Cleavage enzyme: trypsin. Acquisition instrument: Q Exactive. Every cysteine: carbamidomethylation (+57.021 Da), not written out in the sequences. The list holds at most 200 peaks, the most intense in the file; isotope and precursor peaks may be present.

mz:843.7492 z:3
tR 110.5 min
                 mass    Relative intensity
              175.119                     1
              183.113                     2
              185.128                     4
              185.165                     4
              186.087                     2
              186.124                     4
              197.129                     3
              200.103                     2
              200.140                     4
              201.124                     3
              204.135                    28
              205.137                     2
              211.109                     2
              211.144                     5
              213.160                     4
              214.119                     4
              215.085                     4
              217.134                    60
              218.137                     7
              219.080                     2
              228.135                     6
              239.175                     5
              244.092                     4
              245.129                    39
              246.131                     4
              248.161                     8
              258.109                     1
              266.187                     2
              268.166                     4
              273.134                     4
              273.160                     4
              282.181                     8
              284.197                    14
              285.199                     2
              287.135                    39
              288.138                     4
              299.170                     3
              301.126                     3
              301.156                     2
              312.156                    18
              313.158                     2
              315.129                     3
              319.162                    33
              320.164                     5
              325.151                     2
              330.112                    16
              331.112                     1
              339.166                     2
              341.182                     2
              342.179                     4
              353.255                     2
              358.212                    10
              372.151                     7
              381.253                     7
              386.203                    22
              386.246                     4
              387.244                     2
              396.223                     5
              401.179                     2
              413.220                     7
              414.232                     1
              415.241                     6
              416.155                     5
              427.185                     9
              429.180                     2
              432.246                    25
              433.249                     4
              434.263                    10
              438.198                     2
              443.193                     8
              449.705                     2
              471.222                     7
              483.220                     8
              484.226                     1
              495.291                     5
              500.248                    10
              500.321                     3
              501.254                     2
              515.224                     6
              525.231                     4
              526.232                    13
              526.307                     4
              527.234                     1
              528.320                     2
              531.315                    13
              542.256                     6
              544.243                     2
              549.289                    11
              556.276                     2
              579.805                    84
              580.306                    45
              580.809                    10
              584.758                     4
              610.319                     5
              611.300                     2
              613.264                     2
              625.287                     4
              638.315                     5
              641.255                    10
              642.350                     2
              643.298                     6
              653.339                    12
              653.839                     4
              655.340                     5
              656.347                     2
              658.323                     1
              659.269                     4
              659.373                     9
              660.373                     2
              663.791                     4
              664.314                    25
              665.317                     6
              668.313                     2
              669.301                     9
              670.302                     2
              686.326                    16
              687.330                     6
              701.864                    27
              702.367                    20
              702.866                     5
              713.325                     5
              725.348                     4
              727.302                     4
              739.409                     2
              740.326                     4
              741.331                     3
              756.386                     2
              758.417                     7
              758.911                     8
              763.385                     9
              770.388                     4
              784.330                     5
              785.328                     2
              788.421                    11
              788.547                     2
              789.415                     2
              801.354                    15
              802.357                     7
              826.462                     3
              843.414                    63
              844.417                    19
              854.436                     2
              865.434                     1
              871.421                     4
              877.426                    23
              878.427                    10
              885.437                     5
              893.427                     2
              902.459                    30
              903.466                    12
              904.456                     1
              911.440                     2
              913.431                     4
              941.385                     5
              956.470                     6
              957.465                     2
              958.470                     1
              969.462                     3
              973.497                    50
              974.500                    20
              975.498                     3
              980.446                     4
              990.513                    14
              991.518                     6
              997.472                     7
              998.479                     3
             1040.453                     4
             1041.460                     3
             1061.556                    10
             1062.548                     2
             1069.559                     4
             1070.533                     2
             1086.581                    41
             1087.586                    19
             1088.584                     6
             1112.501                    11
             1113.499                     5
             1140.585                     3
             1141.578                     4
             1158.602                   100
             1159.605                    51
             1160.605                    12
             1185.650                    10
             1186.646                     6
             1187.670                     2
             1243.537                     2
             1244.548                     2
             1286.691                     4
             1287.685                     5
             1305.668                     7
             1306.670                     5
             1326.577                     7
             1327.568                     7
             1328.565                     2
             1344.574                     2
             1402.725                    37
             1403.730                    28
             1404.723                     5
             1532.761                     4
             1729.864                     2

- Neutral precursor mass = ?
  Result 2528.226 Da; calc: (m/z − 1.00728) × 3.

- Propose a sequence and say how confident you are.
  SAQVNWDPVDMTVLANEQVIDGK
Match probability: 99%

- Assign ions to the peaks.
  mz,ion
204.135,y2
319.162,y3
432.246,y4
531.315,y5
659.373,y6
788.421,y7
902.459,y8
973.497,y9
1086.581,y10
1185.650,y11
1286.691,y12
1532.761,y14
287.135,b3
386.203,b4
500.248,b5
686.326,b6
801.354,b7
997.472,b9
1112.501,b10
1243.537,b11
186.124,y2-H2O
414.232,y4-H2O
642.350,y6-NH3
885.437,y8-NH3
956.470,y9-NH3
1069.559,y10-NH3
483.220,b5-NH3
668.313,b6-H2O
669.301,b6-NH3
784.330,b7-NH3
980.446,b9-NH3
1326.577,b12-H2O
358.212,a4
284.197,VLA internal
299.170,AQV internal
312.156,DPV internal
315.129,ANE internal
342.179,QVN internal
372.151,NEQ internal
416.155,NWD internal
427.185,DPVD internal
443.193,ANEQ internal
471.222,NEQV internal
515.224,VNWD internal
544.243,PVDMT internal
205.137,y2 M+1
285.199,VLA internal M+1
288.138,b3 M+1
313.158,DPV internal M+1
320.164,y3 M+1
433.249,y4 M+1
484.226,b5-NH3 M+1
501.254,b5 M+1
660.373,y6 M+1
670.302,b6-NH3 M+1
687.330,b6 M+1
785.328,b7-NH3 M+1
802.357,b7 M+1
903.466,y8 M+1
957.465,y9-NH3 M+1
958.470,y9-NH3 M+2
974.500,y9 M+1
975.498,y9 M+2
998.479,b9 M+1
1087.586,y10 M+1
1088.584,y10 M+2
1113.499,b10 M+1
1186.646,y11 M+1
1244.548,b11 M+1
1287.685,y12 M+1